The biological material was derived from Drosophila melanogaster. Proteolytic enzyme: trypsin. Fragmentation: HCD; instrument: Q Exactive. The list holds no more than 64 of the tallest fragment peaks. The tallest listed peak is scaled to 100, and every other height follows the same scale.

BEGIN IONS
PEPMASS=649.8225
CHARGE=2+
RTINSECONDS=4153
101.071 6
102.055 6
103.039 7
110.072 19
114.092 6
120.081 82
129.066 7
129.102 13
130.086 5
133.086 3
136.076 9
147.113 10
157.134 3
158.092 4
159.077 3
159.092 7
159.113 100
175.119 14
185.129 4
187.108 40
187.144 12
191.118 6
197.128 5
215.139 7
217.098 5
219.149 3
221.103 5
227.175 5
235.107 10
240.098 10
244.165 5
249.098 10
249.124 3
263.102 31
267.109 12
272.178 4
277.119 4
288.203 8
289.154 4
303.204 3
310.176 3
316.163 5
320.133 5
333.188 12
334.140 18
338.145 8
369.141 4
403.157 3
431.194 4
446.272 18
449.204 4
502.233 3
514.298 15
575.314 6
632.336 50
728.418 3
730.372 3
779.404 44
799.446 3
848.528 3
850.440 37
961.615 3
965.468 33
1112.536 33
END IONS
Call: SVFDAFGEIGTR
Estimated probability: 99%
Taxon: Drosophila melanogaster; Measured neutral mass: 1297.630 Da; Specificity: one end was not made by the enzyme
Fragment annotation: 175.12 y1 | 333.19 y3 | 446.27 y4 | 575.31 y5 | 632.34 y6 | 779.40 y7 | 850.44 y8 | 965.47 y9 | 1112.54 y10 | 187.11 b2 | 449.20 b4 | 158.09 y1-NH3 | 316.16 b3-H2O | 431.19 b4-H2O | 502.23 b5-H2O | 159.11 a2 | 159.08 int. GT | 235.11 int. FD-CO | 263.10 int. FD | 334.14 int. FDA | 102.06 immonium E | 120.08 immonium F